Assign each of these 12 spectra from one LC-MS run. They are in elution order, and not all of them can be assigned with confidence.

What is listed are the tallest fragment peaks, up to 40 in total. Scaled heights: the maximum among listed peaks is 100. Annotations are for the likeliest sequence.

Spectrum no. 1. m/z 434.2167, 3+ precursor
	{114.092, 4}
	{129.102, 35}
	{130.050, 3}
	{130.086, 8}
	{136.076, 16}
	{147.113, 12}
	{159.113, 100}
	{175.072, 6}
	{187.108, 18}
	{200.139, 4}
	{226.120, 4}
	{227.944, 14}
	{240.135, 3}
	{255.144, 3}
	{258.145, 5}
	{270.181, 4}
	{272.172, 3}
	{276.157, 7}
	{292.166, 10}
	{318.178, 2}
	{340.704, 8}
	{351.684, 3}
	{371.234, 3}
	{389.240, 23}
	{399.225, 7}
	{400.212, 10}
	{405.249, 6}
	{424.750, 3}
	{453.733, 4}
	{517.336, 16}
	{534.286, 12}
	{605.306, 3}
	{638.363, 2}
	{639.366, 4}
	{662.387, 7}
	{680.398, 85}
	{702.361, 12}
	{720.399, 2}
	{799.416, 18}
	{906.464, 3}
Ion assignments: 272.172 is y2 +PR; 371.234 is y3 +V; 605.306 is y5 +AM[Dioxidation]; 702.361 is y6 +P; 351.684 is y6 2+; 799.416 is y7 +P; 400.212 is y7 2+; 255.144 is y2-NH3; 175.072 is a2
Suggested sequence: DSGNKPPAM[Dioxidation]VPR (prob. 0.40)

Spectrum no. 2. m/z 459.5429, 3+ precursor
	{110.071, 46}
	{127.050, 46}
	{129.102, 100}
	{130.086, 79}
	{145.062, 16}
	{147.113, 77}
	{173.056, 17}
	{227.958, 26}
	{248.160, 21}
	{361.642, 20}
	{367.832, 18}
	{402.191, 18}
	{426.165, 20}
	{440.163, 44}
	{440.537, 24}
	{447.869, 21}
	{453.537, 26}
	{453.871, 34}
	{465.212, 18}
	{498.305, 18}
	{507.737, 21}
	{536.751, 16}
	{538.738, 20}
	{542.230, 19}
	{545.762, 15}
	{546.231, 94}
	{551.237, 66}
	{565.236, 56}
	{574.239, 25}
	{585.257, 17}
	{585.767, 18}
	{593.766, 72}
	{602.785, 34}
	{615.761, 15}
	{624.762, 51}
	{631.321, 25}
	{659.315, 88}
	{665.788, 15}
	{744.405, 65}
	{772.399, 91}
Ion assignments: 147.113 is y1 +K; 248.160 is y2 +T; 498.305 is y4 +LH; 545.762 is y9 2+; 602.785 is y10 2+ +N; 402.191 is y10 3+; 440.537 is y11 3+ +D; 173.056 is b2 +GD; 565.236 is b10 2+; 615.761 is b11 2+ +T; 129.102 is y1-H2O; 130.086 is y1-NH3; 145.062 is a2; 453.537 is precursor-H2O 3+; 453.871 is precursor-NH3 3+; 110.071 is immonium H
Suggested sequence: GDNQSPIELHTK + a calcium ion in place of two protons (+37.947 Da) (site open) (prob. 0.40)

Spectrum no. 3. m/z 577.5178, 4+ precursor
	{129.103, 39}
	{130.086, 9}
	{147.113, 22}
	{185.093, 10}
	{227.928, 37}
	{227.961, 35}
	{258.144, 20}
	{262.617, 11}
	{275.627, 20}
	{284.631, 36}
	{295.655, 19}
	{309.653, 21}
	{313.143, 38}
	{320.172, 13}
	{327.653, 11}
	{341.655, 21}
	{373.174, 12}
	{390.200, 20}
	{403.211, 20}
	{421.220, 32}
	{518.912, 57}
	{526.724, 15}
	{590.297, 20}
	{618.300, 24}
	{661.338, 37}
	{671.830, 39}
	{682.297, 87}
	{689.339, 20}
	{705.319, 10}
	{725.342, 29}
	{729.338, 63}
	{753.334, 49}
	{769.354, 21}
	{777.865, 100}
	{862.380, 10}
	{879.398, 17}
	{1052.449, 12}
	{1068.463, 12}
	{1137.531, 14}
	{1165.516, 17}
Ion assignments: 147.113 is y1 +K; 390.200 is y3 +NE; 590.297 is y9 2+; 671.830 is y10 2+ +Y; 729.338 is y11 2+ +D; 777.865 is y12 2+ +P; 518.912 is y12 3+; 320.172 is b2 +RY; 421.220 is b3 +T; 284.631 is b4 2+ +M[Oxidation]; 313.143 is b5 2+ +G; 682.297 is b6 +G; 341.655 is b6 2+; 753.334 is b7 +A; 129.103 is y1-H2O; 130.086 is y1-NH3; 258.144 is y2-H2O; 373.174 is y3-NH3; 769.354 is y12-NH3 2+; 403.211 is b3-H2O; 275.627 is b4-H2O 2+; 618.300 is b6-CH4SO; 689.339 is b7-CH4SO; 725.342 is a7
Suggested sequence: RYTM[Oxidation]GGAPDYDRSQW[Trp->Kynurenin]LNEK (prob. 0.80)

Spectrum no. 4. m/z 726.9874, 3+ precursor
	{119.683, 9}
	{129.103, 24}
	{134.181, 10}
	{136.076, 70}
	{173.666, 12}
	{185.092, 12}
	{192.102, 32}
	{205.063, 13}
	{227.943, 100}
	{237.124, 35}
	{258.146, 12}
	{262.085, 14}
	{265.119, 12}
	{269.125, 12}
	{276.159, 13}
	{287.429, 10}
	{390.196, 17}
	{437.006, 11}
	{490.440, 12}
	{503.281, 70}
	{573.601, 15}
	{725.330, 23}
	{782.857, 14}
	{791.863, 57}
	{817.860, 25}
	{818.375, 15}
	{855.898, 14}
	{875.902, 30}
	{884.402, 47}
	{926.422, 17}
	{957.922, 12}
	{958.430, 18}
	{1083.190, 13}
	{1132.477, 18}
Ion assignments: 276.159 is y2 +EK; 390.196 is y3 +N; 503.281 is y4 +L; 791.863 is y12 2+; 855.898 is y14 2+ +GA; 884.402 is y15 2+ +G; 957.922 is y16 2+ +M[Oxidation]; 265.119 is b2 +YT; 129.103 is y1-H2O; 258.146 is y2-H2O; 782.857 is y12-H2O 2+; 818.375 is y13-H2O 2+; 875.902 is y15-NH3 2+; 237.124 is a2; 205.063 is internal M[Oxidation]G; 262.085 is internal M[Oxidation]GG; 136.076 is immonium Y; 958.430 is y16 2+ isotope
Suggested sequence: YTM[Oxidation]GGAPDYDRSQW[Dioxidation]LNEK (prob. 0.35)

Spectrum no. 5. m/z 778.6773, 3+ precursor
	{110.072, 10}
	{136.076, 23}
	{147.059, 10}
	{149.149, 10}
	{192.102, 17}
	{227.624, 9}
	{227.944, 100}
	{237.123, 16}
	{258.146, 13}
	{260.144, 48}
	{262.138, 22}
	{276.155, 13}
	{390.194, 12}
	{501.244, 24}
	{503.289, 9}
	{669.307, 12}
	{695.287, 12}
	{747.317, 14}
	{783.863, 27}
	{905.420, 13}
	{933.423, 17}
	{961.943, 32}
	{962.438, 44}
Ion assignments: 276.155 is y2 +EK; 390.194 is y3 +N; 503.289 is y4 +L; 783.863 is y12 2+; 933.423 is y16 2+; 961.943 is y17 2+ +G; 258.146 is y2-H2O; 669.307 is y10-NH3 2+; 237.123 is a2; 136.076 is immonium Y; 962.438 is y17 2+ isotope
Suggested sequence: YTM[Oxidation]GGGNAPDYDRSQW[Oxidation]LNEK (prob. 0.35)

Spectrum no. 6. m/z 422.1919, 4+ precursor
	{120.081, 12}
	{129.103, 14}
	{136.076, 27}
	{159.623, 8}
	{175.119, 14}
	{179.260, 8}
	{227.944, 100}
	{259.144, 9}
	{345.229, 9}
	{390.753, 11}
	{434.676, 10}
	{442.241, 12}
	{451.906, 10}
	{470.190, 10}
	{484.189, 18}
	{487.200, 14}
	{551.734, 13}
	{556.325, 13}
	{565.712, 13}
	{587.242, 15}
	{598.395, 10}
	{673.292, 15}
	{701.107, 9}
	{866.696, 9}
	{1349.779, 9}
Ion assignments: 175.119 is y1 +R; 345.229 is y3 +GI; 556.325 is y5 +PN; 487.200 is y8 2+ +SE[Cation:Ca]Y; 551.734 is y9 2+ +E; 587.242 is y10 2+ +A; 673.292 is y12 2+ +TA; 442.241 is y4-NH3; 136.076 is immonium Y
Suggested sequence: APTATAAESEYPNGIR, carrying a calcium ion in place of two protons (+37.947 Da) at an undetermined site (prob. 0.40)

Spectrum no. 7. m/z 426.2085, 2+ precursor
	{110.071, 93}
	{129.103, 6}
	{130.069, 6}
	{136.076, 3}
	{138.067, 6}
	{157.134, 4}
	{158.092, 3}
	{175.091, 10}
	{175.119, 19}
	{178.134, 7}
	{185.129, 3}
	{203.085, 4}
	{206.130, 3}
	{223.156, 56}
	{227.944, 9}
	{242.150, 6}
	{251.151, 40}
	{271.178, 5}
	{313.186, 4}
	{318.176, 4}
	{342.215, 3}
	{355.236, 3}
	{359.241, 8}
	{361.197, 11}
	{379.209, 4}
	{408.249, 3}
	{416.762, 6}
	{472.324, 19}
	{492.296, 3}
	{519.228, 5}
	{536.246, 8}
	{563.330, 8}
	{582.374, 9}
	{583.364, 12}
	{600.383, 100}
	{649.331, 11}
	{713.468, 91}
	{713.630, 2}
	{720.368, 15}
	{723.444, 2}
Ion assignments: 318.176 is y3 +GNK; 536.246 is y4 +W[Dioxidation]; 649.331 is y5 +I; 720.368 is y6 +A; 203.085 is b2 +MA; 129.103 is y1-H2O; 175.091 is a2
Suggested sequence: MAIW[Dioxidation]GNK (prob. 0.40)

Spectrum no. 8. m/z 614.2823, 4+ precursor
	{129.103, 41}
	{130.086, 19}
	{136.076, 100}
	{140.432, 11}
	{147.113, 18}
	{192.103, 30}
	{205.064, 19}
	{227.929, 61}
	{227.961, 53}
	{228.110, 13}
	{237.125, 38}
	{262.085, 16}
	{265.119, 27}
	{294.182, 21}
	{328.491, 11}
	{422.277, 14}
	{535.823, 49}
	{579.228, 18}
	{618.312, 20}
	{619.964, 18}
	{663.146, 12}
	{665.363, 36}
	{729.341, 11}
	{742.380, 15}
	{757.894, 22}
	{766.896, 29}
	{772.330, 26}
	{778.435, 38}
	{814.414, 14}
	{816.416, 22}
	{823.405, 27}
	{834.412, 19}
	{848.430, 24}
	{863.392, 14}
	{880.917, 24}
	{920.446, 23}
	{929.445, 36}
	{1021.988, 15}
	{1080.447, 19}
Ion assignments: 147.113 is y1 +K; 294.182 is y2 +F; 422.277 is y3 +K; 665.363 is y5 +NE; 823.405 is y12 2+; 880.917 is y13 2+ +D; 929.445 is y14 2+ +P; 619.964 is y14 3+; 1021.988 is y17 2+ +GGA; 265.119 is b2 +YT; 129.103 is y1-H2O; 130.086 is y1-NH3; 920.446 is y14-H2O 2+; 579.228 is b6-H2O; 237.125 is a2; 205.064 is internal M[Oxidation]G; 262.085 is internal M[Oxidation]GG; 136.076 is immonium Y
Suggested sequence: YTM[Oxidation]GGAPDYDRSQW[Dioxidation]LNEKFK (prob. 0.80)

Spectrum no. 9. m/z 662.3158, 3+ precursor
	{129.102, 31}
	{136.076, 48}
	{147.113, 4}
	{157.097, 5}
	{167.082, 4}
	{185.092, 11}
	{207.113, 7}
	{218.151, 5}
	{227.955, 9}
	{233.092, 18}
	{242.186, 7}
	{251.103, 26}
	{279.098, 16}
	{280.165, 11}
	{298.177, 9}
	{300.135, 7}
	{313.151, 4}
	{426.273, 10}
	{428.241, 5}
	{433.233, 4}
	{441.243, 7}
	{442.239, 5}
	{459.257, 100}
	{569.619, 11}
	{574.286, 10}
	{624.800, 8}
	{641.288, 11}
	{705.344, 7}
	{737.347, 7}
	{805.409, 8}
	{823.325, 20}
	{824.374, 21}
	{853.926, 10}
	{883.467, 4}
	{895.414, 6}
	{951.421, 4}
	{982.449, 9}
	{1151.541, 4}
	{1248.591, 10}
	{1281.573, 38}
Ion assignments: 147.113 is y1 +K; 218.151 is y2 +A; 459.257 is y5 +PGS; 574.286 is y6 +D; 737.347 is y7 +Y; 824.374 is y8 +S; 895.414 is y9 +A; 982.449 is y10 +S; 1281.573 is y12 +PW[Oxidation]; 641.288 is y12 2+; 705.344 is y13 2+ +K; 805.409 is y15 2+ +SL; 853.926 is y16 2+ +P; 569.619 is y16 3+; 279.098 is b2 +YD; 1248.591 is b11; 624.800 is b11 2+; 129.102 is y1-H2O; 441.243 is y5-H2O; 251.103 is a2; 157.097 is internal PS-CO; 167.082 is internal PS-H2O; 185.092 is internal PS; 242.186 is internal LK; 280.165 is internal PSL-H2O; 298.177 is internal PSL; 300.135 is internal PW[Oxidation]; 313.151 is internal PGSA; 426.273 is internal PSLK; 136.076 is immonium Y
Suggested sequence: YDPSLKPW[Oxidation]SASYDPGSAK (prob. 0.70)

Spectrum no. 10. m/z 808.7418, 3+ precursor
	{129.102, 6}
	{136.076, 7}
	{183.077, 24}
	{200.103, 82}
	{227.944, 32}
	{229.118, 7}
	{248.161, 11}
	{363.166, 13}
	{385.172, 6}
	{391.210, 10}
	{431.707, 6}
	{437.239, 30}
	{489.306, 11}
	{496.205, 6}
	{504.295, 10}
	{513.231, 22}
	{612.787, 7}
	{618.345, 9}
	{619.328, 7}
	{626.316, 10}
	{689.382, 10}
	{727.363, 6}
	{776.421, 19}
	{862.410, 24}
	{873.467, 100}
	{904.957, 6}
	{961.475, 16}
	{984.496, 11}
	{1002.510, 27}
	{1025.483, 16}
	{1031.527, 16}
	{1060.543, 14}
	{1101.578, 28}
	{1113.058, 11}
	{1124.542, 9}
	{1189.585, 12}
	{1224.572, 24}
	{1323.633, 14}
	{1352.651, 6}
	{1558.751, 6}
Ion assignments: 248.161 is y2 +TK; 489.306 is y4 +QI; 618.345 is y5 +E; 689.382 is y6 +A; 776.421 is y7 +S; 873.467 is y8 +P; 437.239 is y8 2+; 1002.510 is y9 +E; 1101.578 is y10 +V; 1558.751 is y14; 904.957 is y16 2+ +HI; 1031.527 is y19 2+ +PGV; 1113.058 is y20 2+ +Y; 200.103 is b2 +AQ; 363.166 is b3 +Y; 1224.572 is b11; 612.787 is b11 2+; 1323.633 is b12 +V; 129.102 is y1-H2O; 984.496 is y9-H2O; 183.077 is b2-NH3; 229.118 is internal IN[Deamidated]; 385.172 is internal EPSA; 391.210 is internal PGVH; 504.295 is internal PGVHI; 513.231 is internal PSAEQ; 626.316 is internal PSAEQI; 136.076 is immonium Y
Suggested sequence: AQYPGVHIN[Deamidated]NEVVEPSAEQITK (prob. 0.50); AQYPGVHINN[Deamidated]EVVEPSAEQITK (prob. 0.45)
The site of the modification is ambiguous.

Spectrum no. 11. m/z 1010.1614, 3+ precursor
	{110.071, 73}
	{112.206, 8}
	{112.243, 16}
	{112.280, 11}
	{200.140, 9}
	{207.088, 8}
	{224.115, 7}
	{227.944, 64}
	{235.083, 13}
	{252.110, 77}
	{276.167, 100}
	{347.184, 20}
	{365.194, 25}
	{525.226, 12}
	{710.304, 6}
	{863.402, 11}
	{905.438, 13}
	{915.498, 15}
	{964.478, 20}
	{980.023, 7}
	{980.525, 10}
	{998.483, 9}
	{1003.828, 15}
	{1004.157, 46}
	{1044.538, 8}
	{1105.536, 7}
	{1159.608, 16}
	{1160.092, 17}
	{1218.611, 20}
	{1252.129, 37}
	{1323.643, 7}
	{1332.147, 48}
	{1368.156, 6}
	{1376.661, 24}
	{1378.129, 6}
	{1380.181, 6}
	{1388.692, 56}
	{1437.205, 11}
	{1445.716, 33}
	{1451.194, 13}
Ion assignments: 276.167 is y2 +TR; 863.402 is y7; 1105.536 is y9 +LE; 1218.611 is y10 +I; 915.498 is y15 2+; 980.023 is y16 2+ +E; 1044.538 is y17 2+ +E; 1159.608 is y19 2+ +TE; 1252.129 is y21 2+ +GQ; 1332.147 is y22 2+ +C[Carbamidomethyl]; 1388.692 is y23 2+ +L; 1445.716 is y24 2+ +N; 252.110 is b2 +HN; 365.194 is b3 +L; 525.226 is b4 +C[Carbamidomethyl]; 710.304 is b6 +GQ; 905.438 is b15 2+; 1376.661 is b23 2+; 1323.643 is y22-NH3 2+; 1380.181 is y23-NH3 2+; 1437.205 is y24-NH3 2+; 235.083 is b2-NH3; 347.184 is b3-H2O; 1368.156 is b23-NH3 2+; 224.115 is a2; 1003.828 is precursor-H2O 3+; 1004.157 is precursor-NH3 3+; 110.071 is immonium H; 980.525 is y16 2+ isotope
Suggested sequence: HNLC[Carbamidomethyl]GQTEEEKIRVDILENQVMDTR isolated at M+1 (prob. 0.99)
Explained intensity: 80%
Order not fixed by the main ion series: G5-Q6, T7-E8, K11-D15, L17-E18, N19-D23, T24-R25

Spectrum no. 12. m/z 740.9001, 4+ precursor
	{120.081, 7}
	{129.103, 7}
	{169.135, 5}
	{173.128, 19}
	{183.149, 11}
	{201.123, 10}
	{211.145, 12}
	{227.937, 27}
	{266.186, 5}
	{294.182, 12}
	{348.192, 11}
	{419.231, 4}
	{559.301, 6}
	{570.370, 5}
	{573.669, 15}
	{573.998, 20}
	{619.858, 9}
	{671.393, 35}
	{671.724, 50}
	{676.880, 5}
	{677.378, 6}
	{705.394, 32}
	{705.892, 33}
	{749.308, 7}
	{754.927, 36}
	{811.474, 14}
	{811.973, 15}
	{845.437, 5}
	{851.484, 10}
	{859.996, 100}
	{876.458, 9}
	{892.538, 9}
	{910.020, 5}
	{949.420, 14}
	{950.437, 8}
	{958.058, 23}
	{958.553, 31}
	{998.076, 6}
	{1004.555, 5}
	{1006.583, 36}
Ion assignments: 570.370 is y5; 892.538 is y8 +PPQ; 619.858 is y10 2+ +W[Trp->Kynurenin]R; 676.880 is y11 2+ +N; 705.394 is y12 2+ +G; 754.927 is y13 2+ +V; 811.474 is y14 2+ +L; 859.996 is y15 2+ +P; 573.669 is y15 3+; 958.058 is y17 2+ +PV; 1006.583 is y18 2+ +P; 671.393 is y18 3+; 201.123 is b2 +SI; 348.192 is b3 +F; 419.231 is b4 +A; 949.420 is b9; 851.484 is y15-NH3 2+; 998.076 is y18-NH3 2+; 173.128 is a2; 183.149 is internal PL-CO; 211.145 is internal PL; 294.182 is internal PPV; 120.081 is immonium F; 671.724 is y18 3+ isotope; 677.378 is y11 2+ isotope; 705.892 is y12 2+ isotope; 811.973 is y14 2+ isotope; 958.553 is y17 2+ isotope
Suggested sequence: SIFASAENEPPVPLVGNW[Trp->Kynurenin]RPPQPLKGR (prob. 0.85)
Explained intensity: 84%
Order not fixed by the main ion series: S1-I2, S5-E9, P11-V12, W18-R19, P20-Q22, P23-R27

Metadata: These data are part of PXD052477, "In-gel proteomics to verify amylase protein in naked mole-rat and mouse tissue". Organisms in this study: Mus musculus and Heterocephalus glaber. Recorded for this sample: extract: in-gel tryptic digest. Enzyme used for proteolysis: trypsin. Setup: Orbitrap Exploris 480, HCD.